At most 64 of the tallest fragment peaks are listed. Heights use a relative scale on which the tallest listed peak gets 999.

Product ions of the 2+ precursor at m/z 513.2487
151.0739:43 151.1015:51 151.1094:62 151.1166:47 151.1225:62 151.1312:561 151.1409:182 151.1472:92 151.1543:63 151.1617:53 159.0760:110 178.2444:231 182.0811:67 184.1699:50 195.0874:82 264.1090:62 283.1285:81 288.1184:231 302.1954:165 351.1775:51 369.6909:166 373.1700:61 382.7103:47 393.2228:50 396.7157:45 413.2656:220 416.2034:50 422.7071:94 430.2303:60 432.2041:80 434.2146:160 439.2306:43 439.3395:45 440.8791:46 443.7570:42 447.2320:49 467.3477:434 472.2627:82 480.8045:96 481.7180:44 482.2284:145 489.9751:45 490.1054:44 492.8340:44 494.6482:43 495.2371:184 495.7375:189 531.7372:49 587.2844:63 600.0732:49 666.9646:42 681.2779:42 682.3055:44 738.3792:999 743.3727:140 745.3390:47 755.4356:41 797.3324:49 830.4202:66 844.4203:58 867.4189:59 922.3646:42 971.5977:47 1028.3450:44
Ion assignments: 182.0811 = y1 +Y, 283.1285 = y2 +T, 439.2306 = y3 +R, 738.3792 = y6 +PTT, 369.6909 = y6 2+, 867.4189 = y7 +E, 434.2146 = y7 2+, 159.0760 = b2 +SA, 288.1184 = b3 +E, 743.3727 = b7, 844.4203 = b8 +T, 422.7071 = b8 2+
Putative peptide: SAEPTTRTY, probability 99%
PTMs: none
Molecular formula: C43H68N12O17
Monoisotopic mass: 1024.4825 Da
Mass error: +0.3 ppm
Explained intensity: 32%
Backbone bonds with an ion: 5 of 8
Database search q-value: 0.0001
From protein: cGMP-dependent protein kinase 2 (PRKG2, Q13237)
Species: Homo sapiens
Residues the ladder does not order: S1-A2, P4-T6

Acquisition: This sample is of Homo sapiens origin. Sample conditions: material: CD34-enriched hematopoietic progenitor cells from mobilized blood; clinical group: benign (no hematological malignancy); extract: HLA class I peptides (W6/32 immunoaffinity); method: nano-LC-MS/MS, Orbitrap Fusion Lumos, CID, positive. Digestion protocol: none (no protease). Precursor fragmentation: CID.